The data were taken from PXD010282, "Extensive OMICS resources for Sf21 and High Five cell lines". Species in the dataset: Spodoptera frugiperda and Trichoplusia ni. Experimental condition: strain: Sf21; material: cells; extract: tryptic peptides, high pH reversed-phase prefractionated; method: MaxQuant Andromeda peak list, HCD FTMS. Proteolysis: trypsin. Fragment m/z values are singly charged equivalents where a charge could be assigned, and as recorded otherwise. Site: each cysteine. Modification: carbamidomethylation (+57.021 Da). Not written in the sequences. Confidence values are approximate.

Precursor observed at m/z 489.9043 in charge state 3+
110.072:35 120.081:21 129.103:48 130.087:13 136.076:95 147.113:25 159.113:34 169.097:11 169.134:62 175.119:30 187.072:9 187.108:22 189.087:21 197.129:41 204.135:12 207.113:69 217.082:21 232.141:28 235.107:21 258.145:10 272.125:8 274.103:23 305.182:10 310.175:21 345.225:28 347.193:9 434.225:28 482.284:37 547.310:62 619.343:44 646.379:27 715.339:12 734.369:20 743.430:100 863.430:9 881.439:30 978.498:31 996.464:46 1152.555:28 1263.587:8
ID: VSEGVDFDHHLGR [very strong, 99%]
Monoisotopic mass: 1466.6902 Da
Backbone bonds with an ion: 10 of 12
Measured neutral mass: 1466.691 Da
Fragment assignments: 110.072 = imm H; 120.081 = imm F; 159.113 = a(2); 169.097 = b(2)-H2O; 175.119 = y(1); 187.108 = b(2); 232.141 = y(2); 272.125 = GVD internal; 274.103 = SEG internal; 310.175 = y(5)^2; 345.225 = y(3); 482.284 = y(4); 619.343 = y(5); 734.369 = y(6); 863.430 = y(7)-H2O; 881.439 = y(7); 996.464 = y(8); 1152.555 = y(10); 1263.587 = y(11)-H2O